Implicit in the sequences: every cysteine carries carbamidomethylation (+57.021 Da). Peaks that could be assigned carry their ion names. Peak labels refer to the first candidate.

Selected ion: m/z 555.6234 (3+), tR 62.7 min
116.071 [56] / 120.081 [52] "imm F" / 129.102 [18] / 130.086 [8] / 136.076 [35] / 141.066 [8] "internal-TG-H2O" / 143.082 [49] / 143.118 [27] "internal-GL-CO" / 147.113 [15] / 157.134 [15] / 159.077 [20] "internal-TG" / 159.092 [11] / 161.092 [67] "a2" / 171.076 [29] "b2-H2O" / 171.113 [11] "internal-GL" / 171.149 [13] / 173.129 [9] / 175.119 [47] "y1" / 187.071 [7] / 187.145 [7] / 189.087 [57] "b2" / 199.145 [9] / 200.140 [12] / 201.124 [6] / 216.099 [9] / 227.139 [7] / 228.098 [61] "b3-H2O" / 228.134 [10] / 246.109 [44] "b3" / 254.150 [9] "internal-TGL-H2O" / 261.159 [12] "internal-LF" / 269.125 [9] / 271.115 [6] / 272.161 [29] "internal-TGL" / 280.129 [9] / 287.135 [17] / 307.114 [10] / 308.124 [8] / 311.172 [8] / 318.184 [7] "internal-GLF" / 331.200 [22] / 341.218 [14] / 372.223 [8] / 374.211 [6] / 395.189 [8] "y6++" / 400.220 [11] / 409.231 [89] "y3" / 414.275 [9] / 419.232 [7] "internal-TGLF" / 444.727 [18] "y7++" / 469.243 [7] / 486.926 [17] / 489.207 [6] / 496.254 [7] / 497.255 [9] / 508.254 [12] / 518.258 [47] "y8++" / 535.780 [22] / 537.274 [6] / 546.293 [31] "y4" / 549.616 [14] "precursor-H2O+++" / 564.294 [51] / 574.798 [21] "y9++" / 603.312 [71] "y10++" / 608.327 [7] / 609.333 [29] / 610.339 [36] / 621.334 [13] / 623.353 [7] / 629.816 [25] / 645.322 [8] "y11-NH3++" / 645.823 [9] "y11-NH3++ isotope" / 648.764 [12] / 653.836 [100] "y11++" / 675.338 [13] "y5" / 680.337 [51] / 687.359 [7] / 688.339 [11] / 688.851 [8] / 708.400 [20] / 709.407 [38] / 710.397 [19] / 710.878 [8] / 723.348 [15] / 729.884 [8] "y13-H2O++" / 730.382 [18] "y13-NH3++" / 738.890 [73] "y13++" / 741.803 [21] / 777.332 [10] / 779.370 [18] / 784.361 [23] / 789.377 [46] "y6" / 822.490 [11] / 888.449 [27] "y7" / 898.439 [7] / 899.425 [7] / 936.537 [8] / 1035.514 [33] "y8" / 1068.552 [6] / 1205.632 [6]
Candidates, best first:
1) STGLTGLFVNEHPHR (99%)
Monoisotopic mass: 1663.8431 Da | Precursor mass error: +3.2 ppm | Matched intensity: 53% | Source protein: Uncharacterized protein (WBGene00277085, A0A2A6BYN9) | Position in protein: 45-59 | Residues whose order the peaks leave open: S1-T2, P13-H14
Looks chimeric with: ATNLVISYAR (2+, m/z 554.31): b3 at 287.135, b4 at 400.220, y4 at 496.254, y5 at 609.333, y6 at 708.400

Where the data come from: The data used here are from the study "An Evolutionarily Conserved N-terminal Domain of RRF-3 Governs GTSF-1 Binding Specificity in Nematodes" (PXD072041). The study covers Caenorhabditis briggsae and Pristionchus pacificus. Gravid adult lysate immunoprecipitation; short SDS-PAGE run, in-gel trypsin digestion, StageTip desalting; nano-LC C18 94 min gradient on Q Exactive Plus, top 10 data-dependent acquisition, label-free quantification with MaxQuant. Experimental condition: material: whole animals (gravid adults); genotype: wild type; treatment: IgG control (rabbit IgG); time: adult; extract: immunoprecipitation. Digestion protease: trypsin. Spectra from Q Exactive Plus, fragmentation method HCD.